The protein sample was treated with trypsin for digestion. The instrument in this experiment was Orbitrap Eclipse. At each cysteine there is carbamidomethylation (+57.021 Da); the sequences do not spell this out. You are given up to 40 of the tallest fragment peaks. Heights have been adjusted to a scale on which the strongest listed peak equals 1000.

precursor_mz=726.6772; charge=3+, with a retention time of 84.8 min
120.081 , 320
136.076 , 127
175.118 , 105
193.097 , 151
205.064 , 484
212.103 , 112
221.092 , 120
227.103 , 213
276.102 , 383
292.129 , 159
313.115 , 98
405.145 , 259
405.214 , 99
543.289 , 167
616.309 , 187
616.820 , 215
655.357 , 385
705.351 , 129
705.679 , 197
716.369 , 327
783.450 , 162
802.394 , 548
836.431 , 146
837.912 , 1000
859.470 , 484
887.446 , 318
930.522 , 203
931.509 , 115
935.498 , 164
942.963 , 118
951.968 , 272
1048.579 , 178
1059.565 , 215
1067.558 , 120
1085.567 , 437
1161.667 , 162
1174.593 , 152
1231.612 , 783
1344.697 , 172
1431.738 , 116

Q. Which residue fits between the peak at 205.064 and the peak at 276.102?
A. Taking the difference yields 71.038, in agreement with alanine (A), residue mass 71.037.

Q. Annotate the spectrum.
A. {"120.081": "imm(F)", "136.076": "imm(Y)", "175.118": "y1", "193.097": "internal GY-CO", "205.064": "b2", "212.103": "b3-CH4SO", "221.092": "internal GY", "276.102": "b3", "405.145": "b4", "616.309": "y10 2+", "655.357": "y5", "705.351": "p-CH4SO 3+", "705.679": "p-CH4SO 3+ 13C", "716.369": "y12 2+", "783.450": "y6", "802.394": "y14 2+", "837.912": "y15 2+", "887.446": "y16 2+", "930.522": "y7", "942.963": "y17-H2O 2+", "951.968": "y17 2+", "1059.565": "y8", "1174.593": "y9", "1231.612": "y10", "1344.697": "y11", "1431.738": "y12"}

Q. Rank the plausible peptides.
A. M[Oxidation]GAEVAGDSIGDEFKGYIFR 0.99
Apparently also in the isolation window: YQLLVDGTVAAFR, charge 2, m/z 726.90; its peaks: b2 292.129, b3 405.214, y8 836.431, y9 935.498, y10 1048.579, y11 1161.667